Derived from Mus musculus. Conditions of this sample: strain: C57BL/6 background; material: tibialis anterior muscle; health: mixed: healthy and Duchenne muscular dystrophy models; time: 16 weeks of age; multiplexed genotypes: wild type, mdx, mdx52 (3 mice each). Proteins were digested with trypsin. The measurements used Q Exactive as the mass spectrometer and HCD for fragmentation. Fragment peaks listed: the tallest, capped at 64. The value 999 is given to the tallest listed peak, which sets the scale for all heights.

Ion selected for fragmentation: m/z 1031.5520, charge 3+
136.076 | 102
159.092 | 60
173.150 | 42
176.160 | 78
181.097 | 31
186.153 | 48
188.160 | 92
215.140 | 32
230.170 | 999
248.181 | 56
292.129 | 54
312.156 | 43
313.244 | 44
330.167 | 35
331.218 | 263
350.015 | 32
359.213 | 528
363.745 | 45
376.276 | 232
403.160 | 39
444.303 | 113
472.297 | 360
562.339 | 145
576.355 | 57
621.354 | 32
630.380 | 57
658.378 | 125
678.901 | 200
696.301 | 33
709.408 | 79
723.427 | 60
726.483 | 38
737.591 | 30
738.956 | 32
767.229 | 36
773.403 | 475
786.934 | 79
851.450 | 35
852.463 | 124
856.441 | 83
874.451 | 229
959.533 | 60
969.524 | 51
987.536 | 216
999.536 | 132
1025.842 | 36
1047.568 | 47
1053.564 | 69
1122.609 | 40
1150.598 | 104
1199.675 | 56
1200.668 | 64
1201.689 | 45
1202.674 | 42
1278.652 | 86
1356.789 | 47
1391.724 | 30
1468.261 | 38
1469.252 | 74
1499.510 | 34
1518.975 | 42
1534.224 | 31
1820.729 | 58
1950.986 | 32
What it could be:
- (tmt)-ELWDTLYQLETDK(tmt)FE(me)FGEK(tmt) (0.65)
- (tmt)-ELWDTLYQLETDK(tmt)FEFGE(me)K(tmt) (0.25)
Source protein: Troponin T, fast skeletal muscle (Tnnt3, Q9QZ47); Precursor neutral mass: 3091.634 Da
Assignments under the best match: 230.17 (intact tag); 359.21 (b1); 773.40 (b4); 472.30 (b2); 331.22 (a1); 376.28 (y1); 874.45 (b5); 987.54 (b6); 678.90 (y7++); 562.34 (y3); 999.54 (y6); 658.38 (b3); 852.46 (y5); 444.30 (a2); 1150.60 (b7); 136.08 (immonium Y); 1278.65 (b8); 856.44 (b5-H2O); 709.41 (y4); 786.93 (y9++); 1053.56 (y13++); 159.09 (immonium W); 959.53 (a6); 630.38 (a3); 292.13 (YQ internal); 969.52 (b6-H2O); 1047.57 (b13++); 1356.79 (y7); 312.16 (DTL-H2O internal); 1122.61 (a7); 403.16 (WDT internal); 851.45 (y10++); 330.17 (DTL internal); 215.14 (TL internal); 1391.72 (b9)